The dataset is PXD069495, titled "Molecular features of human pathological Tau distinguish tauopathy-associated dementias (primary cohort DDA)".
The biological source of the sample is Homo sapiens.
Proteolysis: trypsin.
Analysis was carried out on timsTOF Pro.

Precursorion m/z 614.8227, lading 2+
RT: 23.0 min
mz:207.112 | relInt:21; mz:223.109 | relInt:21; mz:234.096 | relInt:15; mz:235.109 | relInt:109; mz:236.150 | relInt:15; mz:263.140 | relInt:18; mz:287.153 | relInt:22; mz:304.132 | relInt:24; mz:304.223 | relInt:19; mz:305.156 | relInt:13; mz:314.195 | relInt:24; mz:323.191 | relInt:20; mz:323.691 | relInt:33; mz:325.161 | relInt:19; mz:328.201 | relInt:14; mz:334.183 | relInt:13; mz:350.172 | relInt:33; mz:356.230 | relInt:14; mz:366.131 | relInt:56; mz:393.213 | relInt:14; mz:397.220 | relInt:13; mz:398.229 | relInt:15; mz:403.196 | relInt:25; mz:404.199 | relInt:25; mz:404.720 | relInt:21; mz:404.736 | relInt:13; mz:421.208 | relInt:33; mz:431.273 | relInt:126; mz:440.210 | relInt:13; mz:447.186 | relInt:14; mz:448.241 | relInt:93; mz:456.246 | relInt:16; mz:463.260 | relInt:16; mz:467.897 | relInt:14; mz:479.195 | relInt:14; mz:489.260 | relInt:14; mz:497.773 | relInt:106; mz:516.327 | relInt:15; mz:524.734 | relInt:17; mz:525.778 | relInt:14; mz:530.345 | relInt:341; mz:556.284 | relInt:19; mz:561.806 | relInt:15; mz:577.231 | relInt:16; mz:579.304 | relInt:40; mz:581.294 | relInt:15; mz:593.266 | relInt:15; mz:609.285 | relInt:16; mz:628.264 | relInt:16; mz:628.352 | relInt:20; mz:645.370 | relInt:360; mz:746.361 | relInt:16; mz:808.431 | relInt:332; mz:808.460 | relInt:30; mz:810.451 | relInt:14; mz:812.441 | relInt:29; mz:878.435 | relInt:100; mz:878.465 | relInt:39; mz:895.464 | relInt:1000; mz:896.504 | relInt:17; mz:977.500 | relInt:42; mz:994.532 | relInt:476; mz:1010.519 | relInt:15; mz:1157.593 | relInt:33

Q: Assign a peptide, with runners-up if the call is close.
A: AYVSYDVQKR (prob. 99%)

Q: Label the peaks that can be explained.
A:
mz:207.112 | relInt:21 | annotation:a(2)+; mz:223.109 | relInt:21 | annotation:?; mz:234.096 | relInt:15 | annotation:?; mz:235.109 | relInt:109 | annotation:b(2)+; mz:236.150 | relInt:15 | annotation:?; mz:263.140 | relInt:18 | annotation:internal YV; mz:287.153 | relInt:22 | annotation:?; mz:304.132 | relInt:24 | annotation:?; mz:304.223 | relInt:19 | annotation:?; mz:305.156 | relInt:13 | annotation:?; mz:314.195 | relInt:24 | annotation:?; mz:323.191 | relInt:20 | annotation:y(5)++; mz:323.691 | relInt:33 | annotation:?; mz:325.161 | relInt:19 | annotation:?; mz:328.201 | relInt:14 | annotation:?; mz:334.183 | relInt:13 | annotation:b(3)+; mz:350.172 | relInt:33 | annotation:internal YVS; mz:356.230 | relInt:14 | annotation:internal VQK; mz:366.131 | relInt:56 | annotation:internal SYD; mz:393.213 | relInt:14 | annotation:a(4)+; mz:397.220 | relInt:13 | annotation:?; mz:398.229 | relInt:15 | annotation:?; mz:403.196 | relInt:25 | annotation:b(4)-H2O+; mz:404.199 | relInt:25 | annotation:?; mz:404.720 | relInt:21 | annotation:y(6)++; mz:404.736 | relInt:13 | annotation:?; mz:421.208 | relInt:33 | annotation:b(4)+; mz:431.273 | relInt:126 | annotation:y(3)+; mz:440.210 | relInt:13 | annotation:?; mz:447.186 | relInt:14 | annotation:?; mz:448.241 | relInt:93 | annotation:y(7)++; mz:456.246 | relInt:16 | annotation:?; mz:463.260 | relInt:16 | annotation:?; mz:467.897 | relInt:14 | annotation:?; mz:479.195 | relInt:14 | annotation:?; mz:489.260 | relInt:14 | annotation:y(8)-NH3++; mz:497.773 | relInt:106 | annotation:y(8)++; mz:516.327 | relInt:15 | annotation:?; mz:524.734 | relInt:17 | annotation:?; mz:525.778 | relInt:14 | annotation:?; mz:530.345 | relInt:341 | annotation:y(4)+; mz:556.284 | relInt:19 | annotation:?; mz:561.806 | relInt:15 | annotation:?; mz:577.231 | relInt:16 | annotation:?; mz:579.304 | relInt:40 | annotation:y(9)++; mz:581.294 | relInt:15 | annotation:?; mz:593.266 | relInt:15 | annotation:?; mz:609.285 | relInt:16 | annotation:?; mz:628.264 | relInt:16 | annotation:?; mz:628.352 | relInt:20 | annotation:y(5)-NH3+; mz:645.370 | relInt:360 | annotation:y(5)+; mz:746.361 | relInt:16 | annotation:?; mz:808.431 | relInt:332 | annotation:y(6)+; mz:808.460 | relInt:30 | annotation:?; mz:810.451 | relInt:14 | annotation:?; mz:812.441 | relInt:29 | annotation:?; mz:878.435 | relInt:100 | annotation:y(7)-NH3+; mz:878.465 | relInt:39 | annotation:?; mz:895.464 | relInt:1000 | annotation:y(7)+; mz:896.504 | relInt:17 | annotation:?; mz:977.500 | relInt:42 | annotation:y(8)-NH3+; mz:994.532 | relInt:476 | annotation:y(8)+; mz:1010.519 | relInt:15 | annotation:?; mz:1157.593 | relInt:33 | annotation:y(9)+

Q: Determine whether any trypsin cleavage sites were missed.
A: Missed cleavage count: 1; located after K9.

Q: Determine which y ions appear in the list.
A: y3, y4, y5, y6, y7, y8 and y9.

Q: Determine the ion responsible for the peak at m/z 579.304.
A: Peak m/z 579.304 -> y(9)++: the last 9 residues (YVSYDVQKR), charge 2+.